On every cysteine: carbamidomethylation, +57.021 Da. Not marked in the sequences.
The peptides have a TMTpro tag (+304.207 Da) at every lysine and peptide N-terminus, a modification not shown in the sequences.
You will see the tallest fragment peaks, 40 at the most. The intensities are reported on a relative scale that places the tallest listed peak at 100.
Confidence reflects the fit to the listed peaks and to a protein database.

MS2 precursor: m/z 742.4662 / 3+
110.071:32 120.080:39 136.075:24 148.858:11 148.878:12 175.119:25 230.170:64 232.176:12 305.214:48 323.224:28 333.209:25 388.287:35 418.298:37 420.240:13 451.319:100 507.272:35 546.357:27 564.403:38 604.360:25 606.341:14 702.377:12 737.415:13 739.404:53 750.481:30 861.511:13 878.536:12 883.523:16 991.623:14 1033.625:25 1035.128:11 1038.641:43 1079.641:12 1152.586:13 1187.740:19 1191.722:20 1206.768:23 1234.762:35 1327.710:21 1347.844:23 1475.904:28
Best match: SDVKPVIQWLK
Match confidence: confident
Runners-up: none close
PTMs: only the fixed ones; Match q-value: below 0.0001; Source protein: Fibroblast growth factor receptor-like 1 (Fgfrl1, Q91V87); Taxon: Mus musculus
Peak assignments:
110.071 32 unassigned
120.080 39 unassigned
136.075 24 unassigned
148.858 11 unassigned
148.878 12 unassigned
175.119 25 unassigned
230.170 64 unassigned
232.176 12 unassigned
305.214 48 cleaved tag
323.224 28 unassigned
333.209 25 unassigned
388.287 35 unassigned
418.298 37 unassigned
420.240 13 unassigned
451.319 100 y1+
507.272 35 b2+
546.357 27 unassigned
564.403 38 y2+
604.360 25 unassigned
606.341 14 b3+
702.377 12 unassigned
737.415 13 unassigned
739.404 53 unassigned
750.481 30 y3+
861.511 13 y4-NH3+
878.536 12 y4+
883.523 16 unassigned
991.623 14 y5+
1033.625 25 unassigned
1035.128 11 unassigned
1038.641 43 b4+
1079.641 12 unassigned
1152.586 13 unassigned
1187.740 19 y7+
1191.722 20 unassigned
1206.768 23 a6+
1234.762 35 b6+
1327.710 21 unassigned
1347.844 23 b7+
1475.904 28 b8+

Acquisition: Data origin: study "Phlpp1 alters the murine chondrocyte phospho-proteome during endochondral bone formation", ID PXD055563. Source organism: Mus musculus. Experimental condition: material: chondrocytes; extract: total protein (unenriched); fraction: 09. Enzymatic digestion was performed using trypsin. The experiment used Orbitrap Fusion Lumos as its mass spectrometer.